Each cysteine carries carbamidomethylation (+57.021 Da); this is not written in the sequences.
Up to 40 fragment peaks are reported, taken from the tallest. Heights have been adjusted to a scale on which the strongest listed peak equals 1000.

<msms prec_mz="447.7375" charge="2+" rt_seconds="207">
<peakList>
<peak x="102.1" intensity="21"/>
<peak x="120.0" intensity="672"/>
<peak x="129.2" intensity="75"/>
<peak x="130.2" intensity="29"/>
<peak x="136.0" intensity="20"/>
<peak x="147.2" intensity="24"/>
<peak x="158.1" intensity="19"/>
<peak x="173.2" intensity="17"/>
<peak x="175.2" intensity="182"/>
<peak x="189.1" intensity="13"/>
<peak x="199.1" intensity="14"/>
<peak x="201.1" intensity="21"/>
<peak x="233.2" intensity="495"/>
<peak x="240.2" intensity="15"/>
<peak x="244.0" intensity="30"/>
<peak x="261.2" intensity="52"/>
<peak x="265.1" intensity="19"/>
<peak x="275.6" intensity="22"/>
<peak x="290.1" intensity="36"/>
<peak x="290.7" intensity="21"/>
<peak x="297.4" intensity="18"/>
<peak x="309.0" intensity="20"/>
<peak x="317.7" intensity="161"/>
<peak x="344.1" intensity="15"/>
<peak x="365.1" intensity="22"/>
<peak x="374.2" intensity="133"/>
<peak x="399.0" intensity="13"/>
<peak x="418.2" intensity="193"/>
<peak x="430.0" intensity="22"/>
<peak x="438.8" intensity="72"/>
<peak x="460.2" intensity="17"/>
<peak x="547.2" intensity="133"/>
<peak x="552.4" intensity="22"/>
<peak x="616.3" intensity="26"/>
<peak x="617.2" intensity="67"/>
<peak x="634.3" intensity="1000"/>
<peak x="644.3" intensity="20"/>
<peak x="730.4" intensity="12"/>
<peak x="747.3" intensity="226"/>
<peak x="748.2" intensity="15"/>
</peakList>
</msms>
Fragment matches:
634.3: y5
233.2: a2
747.3: y6
418.2: y3
175.2: y1
317.7: y5++
374.2: y6++
547.2: y4
438.8: p-H2O++
617.2: y5-NH3
261.2: b2
290.1: y2
244.0: b2-NH3
616.3: y5-H2O
365.1: y6-H2O++
748.2: y6 13C
Ranking:
1) FLSEKDR | secure
Modifications: none; Theoretical neutral mass: 893.4607 Da; Share of listed intensity explained: 71%; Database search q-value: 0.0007; Precursor neutral mass: 893.460 Da; Stretches of unproven order: none

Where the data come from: The digestion used trypsin. Instrument for these spectra: Orbitrap Fusion Lumos. The fragment scans are low resolution (about ±0.5 m/z).